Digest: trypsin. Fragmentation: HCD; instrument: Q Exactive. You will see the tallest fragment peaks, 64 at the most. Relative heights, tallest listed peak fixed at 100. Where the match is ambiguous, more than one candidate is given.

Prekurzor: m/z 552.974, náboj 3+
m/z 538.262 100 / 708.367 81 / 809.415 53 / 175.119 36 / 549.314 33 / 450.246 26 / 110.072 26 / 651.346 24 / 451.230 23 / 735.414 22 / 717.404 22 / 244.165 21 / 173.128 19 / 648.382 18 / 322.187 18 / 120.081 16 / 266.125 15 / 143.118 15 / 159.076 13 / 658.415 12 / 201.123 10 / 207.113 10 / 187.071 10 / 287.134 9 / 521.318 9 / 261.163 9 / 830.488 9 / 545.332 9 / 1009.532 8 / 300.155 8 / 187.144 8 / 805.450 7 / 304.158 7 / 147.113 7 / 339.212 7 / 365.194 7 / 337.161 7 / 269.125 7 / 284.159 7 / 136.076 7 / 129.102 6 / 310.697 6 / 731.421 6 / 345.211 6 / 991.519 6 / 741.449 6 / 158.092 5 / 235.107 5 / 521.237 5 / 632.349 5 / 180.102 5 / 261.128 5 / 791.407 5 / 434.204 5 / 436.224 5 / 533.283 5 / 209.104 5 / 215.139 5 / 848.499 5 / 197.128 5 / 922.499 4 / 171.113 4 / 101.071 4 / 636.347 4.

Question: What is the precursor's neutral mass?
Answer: Subtract 1.00728 from the m/z and multiply the result by 3: 1655.900 Da.

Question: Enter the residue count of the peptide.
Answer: Length: 15 residues.

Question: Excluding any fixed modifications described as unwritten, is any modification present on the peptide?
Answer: None to report.

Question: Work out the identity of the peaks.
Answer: 101.071: imm(Q), 110.072: imm(H), 120.081: imm(F), 143.118: internal GI-CO, 158.092: y1-NH3, 159.076: internal TG, 171.113: internal GI, 173.128: internal SL-CO, 175.119: y1, 187.144: internal LT-CO, 197.128: internal LT-H2O, 201.123: internal SL, 207.113: internal SF-CO, 209.104: internal AH, 215.139: internal LT, 235.107: internal SF, 266.125: internal HQ, 287.134: y2-NH3, 304.158: y2, 322.187: b3, 337.161: internal AHQ, 365.194: internal HQV, 434.204: y3-NH3, 450.246: b4, 451.230: y3, 521.237: y4-NH3, 521.318: a5, 538.262: y4, 549.314: b5, 648.382: b6, 651.346: y5, 708.367: y6, 717.404: b7-H2O, 735.414: b7, 791.407: y7-H2O, 809.415: y7, 830.488: b8-H2O, 848.499: b8, 922.499: y8, 991.519: y9-H2O, 1009.532: y9

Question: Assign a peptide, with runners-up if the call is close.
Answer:
1. LAHQVVSLTGISFER: very strong